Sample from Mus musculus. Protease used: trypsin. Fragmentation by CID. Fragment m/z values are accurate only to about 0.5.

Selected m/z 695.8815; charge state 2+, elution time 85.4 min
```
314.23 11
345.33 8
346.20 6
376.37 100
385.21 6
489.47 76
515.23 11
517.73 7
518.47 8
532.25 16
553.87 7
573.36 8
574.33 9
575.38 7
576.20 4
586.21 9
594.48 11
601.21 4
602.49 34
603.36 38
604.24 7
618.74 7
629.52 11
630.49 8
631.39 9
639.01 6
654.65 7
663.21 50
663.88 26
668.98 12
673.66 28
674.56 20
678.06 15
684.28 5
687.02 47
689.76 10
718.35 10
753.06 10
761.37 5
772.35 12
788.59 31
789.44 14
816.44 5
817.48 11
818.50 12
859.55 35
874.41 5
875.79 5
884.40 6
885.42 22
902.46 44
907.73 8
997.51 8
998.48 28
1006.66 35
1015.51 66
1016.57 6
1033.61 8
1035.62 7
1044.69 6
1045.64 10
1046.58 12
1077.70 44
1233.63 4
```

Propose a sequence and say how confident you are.
* NAQAM(+15.99)ADALLK(+229.16) | very high

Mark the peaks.
314.23 b3
376.37 y1
385.21 b4
489.47 y2
515.23 b5-NH3
532.25 b5
586.21 b6-NH3
594.48 y9-H2O 2+
602.49 y3
603.36 b6
604.24 b6 isotope
639.01 y10 2+
673.66 y4
687.02 prec-H2O 2+
718.35 b7
761.37 a8
772.35 b8-NH3
788.59 y5
859.55 y6
874.41 a9
884.40 b9-H2O
885.42 b9-NH3
902.46 b9
997.51 b10-H2O
998.48 b10-NH3
1006.66 y7
1015.51 b10
1016.57 b10 isotope
1077.70 y8

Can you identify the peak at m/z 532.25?
m/z 532.25 is b5: the first 5 residues (NAQAM), charge 1+.

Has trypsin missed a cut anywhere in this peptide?
Count: 0.

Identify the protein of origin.
Serine hydroxymethyltransferase, mitochondrial (Shmt2, Q9CZN7), residues 357 to 367.

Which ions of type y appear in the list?
y1, y2, y3, y4, y5, y6, y7, y8 and y10.